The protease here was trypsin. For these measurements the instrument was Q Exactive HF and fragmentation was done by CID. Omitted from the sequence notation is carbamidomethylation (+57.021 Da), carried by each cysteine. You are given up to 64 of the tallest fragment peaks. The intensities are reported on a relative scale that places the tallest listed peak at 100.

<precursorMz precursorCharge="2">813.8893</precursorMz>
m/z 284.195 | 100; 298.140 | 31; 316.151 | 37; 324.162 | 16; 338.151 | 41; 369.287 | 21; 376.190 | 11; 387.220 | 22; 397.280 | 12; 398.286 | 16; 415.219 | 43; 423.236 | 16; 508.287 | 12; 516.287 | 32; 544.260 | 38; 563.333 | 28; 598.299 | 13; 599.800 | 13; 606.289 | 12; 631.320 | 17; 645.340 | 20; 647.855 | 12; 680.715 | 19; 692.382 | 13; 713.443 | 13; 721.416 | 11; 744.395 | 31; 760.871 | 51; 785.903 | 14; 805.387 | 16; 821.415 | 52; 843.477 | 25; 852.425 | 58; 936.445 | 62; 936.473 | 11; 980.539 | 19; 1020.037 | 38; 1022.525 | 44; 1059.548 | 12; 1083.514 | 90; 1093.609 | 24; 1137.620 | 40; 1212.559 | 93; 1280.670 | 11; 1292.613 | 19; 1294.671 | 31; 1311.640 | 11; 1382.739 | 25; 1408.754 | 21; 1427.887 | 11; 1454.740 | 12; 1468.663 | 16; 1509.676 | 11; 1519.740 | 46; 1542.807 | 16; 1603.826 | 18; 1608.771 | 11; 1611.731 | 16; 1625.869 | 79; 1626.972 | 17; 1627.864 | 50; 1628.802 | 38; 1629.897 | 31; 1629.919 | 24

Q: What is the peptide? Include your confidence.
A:
- DSLVEFDEEFIQR: 99%

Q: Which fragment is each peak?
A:
mz,ion
1212.56,y9
1083.51,y8
936.45,y7
821.42,y6
415.22,b4
544.26,b5
316.15,b3
298.14,b3-H2O
563.33,y4
805.39,parent-NH3++
692.38,y5
1311.64,y10
376.19,internal-VEF

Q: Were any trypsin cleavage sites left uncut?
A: No missed sites.

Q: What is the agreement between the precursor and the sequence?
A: The calculated m/z is 813.8859, so the error is +4.1 ppm.